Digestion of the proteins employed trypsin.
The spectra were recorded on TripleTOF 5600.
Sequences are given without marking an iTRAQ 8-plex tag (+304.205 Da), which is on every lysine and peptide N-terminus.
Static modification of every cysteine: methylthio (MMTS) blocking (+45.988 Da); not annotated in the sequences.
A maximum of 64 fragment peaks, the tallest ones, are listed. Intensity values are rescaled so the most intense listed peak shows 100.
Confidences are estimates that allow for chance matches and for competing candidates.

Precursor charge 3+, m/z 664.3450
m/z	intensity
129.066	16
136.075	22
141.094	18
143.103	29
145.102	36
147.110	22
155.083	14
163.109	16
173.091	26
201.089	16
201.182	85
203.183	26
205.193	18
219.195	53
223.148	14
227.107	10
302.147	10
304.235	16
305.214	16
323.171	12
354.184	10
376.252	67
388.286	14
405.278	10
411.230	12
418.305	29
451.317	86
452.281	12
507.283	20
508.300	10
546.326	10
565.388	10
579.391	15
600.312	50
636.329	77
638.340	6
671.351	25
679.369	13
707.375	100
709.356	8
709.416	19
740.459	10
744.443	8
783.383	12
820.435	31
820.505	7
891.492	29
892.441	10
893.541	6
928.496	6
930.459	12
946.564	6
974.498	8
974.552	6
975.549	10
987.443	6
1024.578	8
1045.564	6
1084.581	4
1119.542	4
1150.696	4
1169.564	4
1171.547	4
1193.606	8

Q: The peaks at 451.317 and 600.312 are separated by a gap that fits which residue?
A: Peak-to-peak difference 148.995; matches cysteine (C) with methylthio (MMTS) blocking, residue mass 148.997.

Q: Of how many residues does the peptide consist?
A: 13 residues.

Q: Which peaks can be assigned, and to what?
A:
451.317  y1
600.312  y2
671.351  y3
376.252  b1
507.283  b2
636.329  b3
707.375  b4
891.492  b6
1045.564  b8-H2O
679.369  a4
305.214  cleaved tag

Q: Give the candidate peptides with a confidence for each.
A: AMEALATAEQACK (very strong, 99%)

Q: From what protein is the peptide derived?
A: Ribosome-binding protein 1 (RRBP1, Q9P2E9), residues 1027 to 1039.